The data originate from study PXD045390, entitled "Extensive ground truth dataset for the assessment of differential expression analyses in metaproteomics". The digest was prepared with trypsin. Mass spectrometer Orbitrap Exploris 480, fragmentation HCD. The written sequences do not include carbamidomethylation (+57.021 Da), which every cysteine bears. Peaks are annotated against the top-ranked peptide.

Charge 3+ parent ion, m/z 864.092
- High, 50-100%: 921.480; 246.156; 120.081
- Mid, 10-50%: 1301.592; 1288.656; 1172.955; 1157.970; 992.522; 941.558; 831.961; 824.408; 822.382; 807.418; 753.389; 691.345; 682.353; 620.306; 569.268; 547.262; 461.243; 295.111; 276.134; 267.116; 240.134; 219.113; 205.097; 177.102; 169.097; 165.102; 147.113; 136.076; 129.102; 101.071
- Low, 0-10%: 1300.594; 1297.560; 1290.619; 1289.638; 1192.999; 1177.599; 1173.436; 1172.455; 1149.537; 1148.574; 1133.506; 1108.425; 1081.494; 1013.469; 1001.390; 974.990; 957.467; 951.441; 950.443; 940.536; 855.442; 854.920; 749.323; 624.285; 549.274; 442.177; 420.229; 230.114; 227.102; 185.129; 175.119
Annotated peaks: imm Q (101.071), imm F (120.081), imm Y (136.076), internal-AP (169.097), y1+ (175.119), internal-AL (185.129), internal-APA (240.134), a2+ (267.116), y5-H2O++ (276.134), b2+ (295.111), b3+ (442.177), y9++ (461.243), y5+ (569.268), b5-H2O+ (624.285), y6+ (682.353), y7+ (753.389), y9+ (921.480), y19++ (974.990), y10+ (992.522), y22++ (1148.574), y12+ (1177.599)
Interpretation: YMFTVADKIENTGQAPAALSSYGR (very likely)
Modified residues: none | Monoisotopic mass: 2589.2533 Da | Explained intensity: 46% | Bond coverage: 10 of 23 | Stretches of unproven order: Y1-M2, T4-V5, A6-T12, G13-Q14, P16-A17, S20-G23
Apparently also in the isolation window: GFTQDDAHIFCTDEQMAAECLK, charge 3, m/z 863.03; its peaks: y1+ (147.113), b2+ (205.097), y3+ (420.229), y4+ (549.274), y5+ (620.306), y6+ (691.345), y7+ (822.382), y8+ (950.443)